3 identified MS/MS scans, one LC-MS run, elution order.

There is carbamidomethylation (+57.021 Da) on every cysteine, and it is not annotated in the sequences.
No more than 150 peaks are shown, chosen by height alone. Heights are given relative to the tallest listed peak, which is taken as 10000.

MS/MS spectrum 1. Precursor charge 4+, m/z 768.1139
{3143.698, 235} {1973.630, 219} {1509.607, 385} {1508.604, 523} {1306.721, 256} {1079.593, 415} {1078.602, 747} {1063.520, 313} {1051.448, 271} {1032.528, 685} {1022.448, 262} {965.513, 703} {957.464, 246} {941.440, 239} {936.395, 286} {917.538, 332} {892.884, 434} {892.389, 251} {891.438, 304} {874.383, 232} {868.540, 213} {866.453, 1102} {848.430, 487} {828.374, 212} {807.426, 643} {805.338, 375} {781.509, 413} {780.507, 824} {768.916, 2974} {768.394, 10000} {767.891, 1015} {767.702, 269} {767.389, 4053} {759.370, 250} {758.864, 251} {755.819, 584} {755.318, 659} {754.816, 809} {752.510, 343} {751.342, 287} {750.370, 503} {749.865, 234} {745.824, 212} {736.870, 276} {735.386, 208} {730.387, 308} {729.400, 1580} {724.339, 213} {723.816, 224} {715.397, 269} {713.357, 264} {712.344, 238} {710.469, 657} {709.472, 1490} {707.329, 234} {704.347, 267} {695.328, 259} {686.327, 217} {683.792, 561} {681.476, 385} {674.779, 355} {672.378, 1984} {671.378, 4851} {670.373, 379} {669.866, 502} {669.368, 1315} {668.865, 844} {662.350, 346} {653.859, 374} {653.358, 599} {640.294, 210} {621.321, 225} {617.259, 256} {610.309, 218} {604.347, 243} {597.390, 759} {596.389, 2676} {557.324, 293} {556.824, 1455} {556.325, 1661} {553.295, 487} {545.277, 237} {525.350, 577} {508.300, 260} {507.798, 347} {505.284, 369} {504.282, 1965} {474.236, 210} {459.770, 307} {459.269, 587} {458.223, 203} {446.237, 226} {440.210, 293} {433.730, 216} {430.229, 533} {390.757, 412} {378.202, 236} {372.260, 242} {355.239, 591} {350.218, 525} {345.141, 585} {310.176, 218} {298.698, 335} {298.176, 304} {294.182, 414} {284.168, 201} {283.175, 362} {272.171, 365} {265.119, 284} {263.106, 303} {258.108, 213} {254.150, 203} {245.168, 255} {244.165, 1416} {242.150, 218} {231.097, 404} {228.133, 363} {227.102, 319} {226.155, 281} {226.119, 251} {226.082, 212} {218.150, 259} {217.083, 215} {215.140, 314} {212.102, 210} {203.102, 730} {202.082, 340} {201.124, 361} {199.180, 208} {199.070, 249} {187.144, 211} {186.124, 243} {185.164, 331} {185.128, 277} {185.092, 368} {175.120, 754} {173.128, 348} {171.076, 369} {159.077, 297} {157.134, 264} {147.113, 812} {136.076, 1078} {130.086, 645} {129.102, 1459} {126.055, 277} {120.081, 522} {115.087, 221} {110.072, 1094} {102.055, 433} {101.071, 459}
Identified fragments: 147.113 -> y1+ +K, 244.165 -> y2+ +P, 372.260 -> y3+ +K, 754.816 -> y12++, 805.338 -> y13++ +T, 525.350 -> b5+, 596.389 -> b6+ +A, 298.698 -> b6++, 709.472 -> b7+ +L, 355.239 -> b7++, 780.507 -> b8+ +A, 390.757 -> b8++, 129.102 -> y1-H2O+, 130.086 -> y1-NH3+, 226.155 -> y2-H2O+, 242.150 -> y4-H2O++, 681.476 -> a7+, 752.510 -> a8+, 102.055 -> immonium E, 245.168 -> y2+ isotope, 597.390 -> b6+ isotope, 710.469 -> b7+ isotope, 755.318 -> y12++ isotope, 755.819 -> y12++ 2nd isotope, 781.509 -> b8+ isotope
Candidate sequences: {"RLAALALASSENSSSTPEECEEM(+15.99)SEKPK picked at isotope +2": "strong, 85%", "anything else": "very weak, 15%"}
Precursor neutral mass: 3068.426 Da (M+2 peak)

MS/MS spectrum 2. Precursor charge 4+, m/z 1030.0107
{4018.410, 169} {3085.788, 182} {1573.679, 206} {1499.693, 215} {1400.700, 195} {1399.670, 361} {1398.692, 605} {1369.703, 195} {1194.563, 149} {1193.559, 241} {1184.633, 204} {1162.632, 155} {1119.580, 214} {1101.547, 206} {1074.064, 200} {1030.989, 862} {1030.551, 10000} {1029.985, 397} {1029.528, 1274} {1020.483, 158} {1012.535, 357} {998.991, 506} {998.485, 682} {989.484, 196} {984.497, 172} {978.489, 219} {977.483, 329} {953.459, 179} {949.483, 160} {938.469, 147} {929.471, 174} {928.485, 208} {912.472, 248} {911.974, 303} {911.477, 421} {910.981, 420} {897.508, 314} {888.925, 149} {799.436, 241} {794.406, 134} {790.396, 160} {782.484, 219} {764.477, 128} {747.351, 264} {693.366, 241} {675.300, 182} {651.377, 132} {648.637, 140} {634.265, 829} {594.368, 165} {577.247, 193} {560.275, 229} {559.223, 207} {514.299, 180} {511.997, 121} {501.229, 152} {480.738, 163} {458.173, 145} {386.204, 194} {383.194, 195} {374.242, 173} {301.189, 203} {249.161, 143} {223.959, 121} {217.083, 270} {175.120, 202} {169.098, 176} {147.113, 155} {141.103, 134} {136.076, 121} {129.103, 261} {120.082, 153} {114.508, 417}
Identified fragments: 147.113 -> y1+ +K, 301.189 -> y3+ +GP, 514.299 -> y5+ +VN, 799.436 -> y8+ +GID, 928.485 -> y9+ +E, 1369.703 -> y14+, 910.981 -> y18++, 984.497 -> y19++ +M(+15.99), 1119.580 -> y32+++, 217.083 -> b2+ +TD, 1193.559 -> b12+, 129.103 -> y1-H2O+, 1399.670 -> b27-H2O++, 383.194 -> PAVD internal, 911.477 -> y18++ isotope, 911.974 -> y18++ 2nd isotope, 912.472 -> y18++ 3rd isotope, 1194.563 -> b12+ isotope
Candidate sequences: {"TDPGTATNHQGLPAVDSEILEM(+15.99)PPEKADGVVEGIDVNGPK picked at isotope +3": "strong, 90%"}
Precursor neutral mass: 4116.014 Da (M+3 peak)

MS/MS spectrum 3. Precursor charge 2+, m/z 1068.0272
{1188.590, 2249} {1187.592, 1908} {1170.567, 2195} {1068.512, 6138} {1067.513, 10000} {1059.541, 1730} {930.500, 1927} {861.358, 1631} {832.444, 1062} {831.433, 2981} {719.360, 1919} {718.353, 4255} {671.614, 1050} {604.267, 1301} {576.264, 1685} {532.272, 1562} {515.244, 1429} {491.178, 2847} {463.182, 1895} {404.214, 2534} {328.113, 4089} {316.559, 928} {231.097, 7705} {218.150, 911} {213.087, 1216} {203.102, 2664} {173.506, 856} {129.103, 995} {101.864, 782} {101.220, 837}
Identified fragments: 218.150 -> y2+ +AK, 404.214 -> y4+ +GE, 532.272 -> y5+ +Q, 718.353 -> y6+ +W, 831.433 -> y7+ +I, 930.500 -> y8+ +V, 1059.541 -> y9+ +E, 1187.592 -> y10+ +Q, 231.097 -> b2+ +TE, 129.103 -> y1-H2O+, 515.244 -> y5-NH3+, 1170.567 -> y10-NH3+, 213.087 -> b2-H2O+, 203.102 -> a2+, 1067.513 -> prec++, 328.113 -> PDD internal, 491.178 -> PDDY internal, 719.360 -> y6+ isotope, 832.444 -> y7+ isotope, 1188.590 -> y10+ isotope
Candidate sequences: {"TELPDDYIQEVIWQGEAK picked at isotope +1": "very strong, 99%"}
Precursor neutral mass: 2134.040 Da (M+1 peak)

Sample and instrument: Organism of origin: Homo sapiens. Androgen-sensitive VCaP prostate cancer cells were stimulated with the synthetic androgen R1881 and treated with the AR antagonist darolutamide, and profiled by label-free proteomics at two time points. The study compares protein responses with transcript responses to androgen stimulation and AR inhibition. Conditions of this sample: strain: VCaP; material: prostate cancer cell line. The protease here was trypsin. Recorded with HCD fragmentation (instrument: Q Exactive Plus).